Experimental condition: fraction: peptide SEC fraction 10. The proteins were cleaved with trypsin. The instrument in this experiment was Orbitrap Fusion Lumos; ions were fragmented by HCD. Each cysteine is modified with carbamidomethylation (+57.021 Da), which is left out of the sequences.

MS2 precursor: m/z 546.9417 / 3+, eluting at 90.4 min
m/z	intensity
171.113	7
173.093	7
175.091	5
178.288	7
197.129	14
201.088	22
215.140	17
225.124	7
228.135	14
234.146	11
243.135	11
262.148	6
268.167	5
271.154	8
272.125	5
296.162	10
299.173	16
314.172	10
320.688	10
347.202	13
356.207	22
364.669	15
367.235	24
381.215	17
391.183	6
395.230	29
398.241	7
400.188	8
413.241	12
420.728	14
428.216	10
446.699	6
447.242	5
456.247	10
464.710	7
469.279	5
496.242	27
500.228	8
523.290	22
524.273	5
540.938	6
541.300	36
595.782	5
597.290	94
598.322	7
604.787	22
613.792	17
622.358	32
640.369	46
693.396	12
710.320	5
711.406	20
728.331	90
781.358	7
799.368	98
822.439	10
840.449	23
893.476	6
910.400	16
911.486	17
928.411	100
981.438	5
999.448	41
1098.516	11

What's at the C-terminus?
K, lysine.

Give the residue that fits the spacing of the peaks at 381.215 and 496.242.
A gap of 115.027 fits aspartate (D), residue mass 115.027.

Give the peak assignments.
y(8) = 928.411, y(7) = 799.368, y(5) = 597.290, y(6) = 728.331, b(6) = 640.369, y(9) = 999.448, b(5) = 541.300, b(6)-H2O = 622.358, b(4)-H2O = 395.230, y(4) = 496.242, b(8) = 840.449, internal AE = 201.088, y(11)-H2O^2 = 604.787, b(5)-H2O = 523.290, b(7) = 711.406, y(3) = 381.215, b(9) = 911.486, y(11)^2 = 613.792, a(2) = 215.140, internal AVQ = 299.173, y(8)-H2O = 910.400, y(6)^2 = 364.669, internal VQ = 228.135, b(7)-H2O = 693.396, b(4) = 413.241, y(10) = 1098.516, b(2) = 243.135, y(2) = 234.146, b(3)-H2O = 296.162, b(3) = 314.172, internal QVAE = 428.216, b(8)-H2O = 822.439, y(7)^2 = 400.188, y(9)^2 = 500.228, b(2)-H2O = 225.124, y(8)^2 = 464.710, internal AVQV = 398.241, internal AV = 171.113, internal AE-CO = 173.093, y(7)-H2O = 781.358, prec-H2O^3 = 540.938, b(9)-H2O = 893.476, y(7)-H2O^2 = 391.183, y(6)-H2O = 710.320, internal AEA = 272.125, b(5)-NH3 = 524.273, y(9)-H2O = 981.438

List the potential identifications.
ELAVQVAEAMTDFSK [99%]

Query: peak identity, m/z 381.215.
The signal at m/z 381.215 is annotated y(3): the last 3 residues (FSK), charge 1+.

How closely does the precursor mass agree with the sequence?
Theoretical m/z = 546.9396, thus error = +3.8 ppm.